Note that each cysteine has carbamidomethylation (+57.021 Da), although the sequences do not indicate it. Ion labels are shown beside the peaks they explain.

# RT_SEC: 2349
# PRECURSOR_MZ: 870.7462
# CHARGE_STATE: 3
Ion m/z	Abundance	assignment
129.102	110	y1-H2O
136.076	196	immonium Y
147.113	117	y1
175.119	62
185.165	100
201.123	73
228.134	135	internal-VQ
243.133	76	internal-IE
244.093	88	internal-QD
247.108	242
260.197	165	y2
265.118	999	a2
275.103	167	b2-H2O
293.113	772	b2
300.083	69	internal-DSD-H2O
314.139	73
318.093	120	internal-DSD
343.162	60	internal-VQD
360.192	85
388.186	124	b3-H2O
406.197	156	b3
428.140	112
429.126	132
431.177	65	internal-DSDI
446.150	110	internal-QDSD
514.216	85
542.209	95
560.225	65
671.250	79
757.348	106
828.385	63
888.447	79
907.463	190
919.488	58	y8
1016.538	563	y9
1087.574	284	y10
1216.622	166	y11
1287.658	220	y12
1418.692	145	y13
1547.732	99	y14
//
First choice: EYIVQDSDIEMAEAPSSVRDDLK (0.99)
Chemical formula: C110H176N28O43S | Calculated mass: 2609.2167 Da | Matched intensity: 76% | Order taken from the database: E1-Y2, V4-I9, S16-D21

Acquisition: The sample: run type: standard. Fragmentation was done with HCD. Material: synthetic peptides.